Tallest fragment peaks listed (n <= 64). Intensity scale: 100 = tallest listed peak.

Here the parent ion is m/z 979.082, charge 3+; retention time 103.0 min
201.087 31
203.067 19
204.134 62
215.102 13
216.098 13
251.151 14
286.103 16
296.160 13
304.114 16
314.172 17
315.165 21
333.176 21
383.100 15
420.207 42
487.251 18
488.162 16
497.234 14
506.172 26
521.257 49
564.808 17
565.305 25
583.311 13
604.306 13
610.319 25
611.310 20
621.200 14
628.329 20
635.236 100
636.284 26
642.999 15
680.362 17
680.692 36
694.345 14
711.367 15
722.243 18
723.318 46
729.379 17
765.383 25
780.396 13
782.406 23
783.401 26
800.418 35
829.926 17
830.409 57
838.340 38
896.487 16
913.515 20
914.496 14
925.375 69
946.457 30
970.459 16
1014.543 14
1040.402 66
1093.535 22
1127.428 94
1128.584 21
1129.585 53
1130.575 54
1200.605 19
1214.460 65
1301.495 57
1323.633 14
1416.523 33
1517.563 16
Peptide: EALSNLTALTSDSDTDSSSDSDSDTSEGK (confident, 99%)
Elemental formula: C113H183N31O60; Calculated mass: 2934.2222 Da; Intensity explained: 55%; Protein match: Small ribosomal subunit protein mS39 (PTCD3, Q96EY7); Location: 661-689; Organism: Homo sapiens; Order taken from the database: E1-A2, S4-L6, L9-T10, S11-D14, G28-K29
Peak labels: 204.134 = y2; 333.176 = y3; 420.207 = y4; 521.257 = y5; 636.284 = y6; 723.318 = y7; 838.340 = y8; 925.375 = y9; 1040.402 = y10; 1127.428 = y11; 1214.460 = y12; 1301.495 = y13; 1416.523 = y14; 1517.563 = y15; 201.087 = b2; 314.172 = b3; 628.329 = b6; 729.379 = b7; 800.418 = b8; 1014.543 = b10; 315.165 = y3-18; 296.160 = b3-18; 497.234 = b5-18; 610.319 = b6-18; 611.310 = b6-17; 711.367 = b7-18; 782.406 = b8-18; 203.067 = int. SD; 286.103 = int. TSD-18; 304.114 = int. TSD

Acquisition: Species listed for the study: Homo sapiens and Mus musculus. Digestion was done with trypsin. Run on Q Exactive.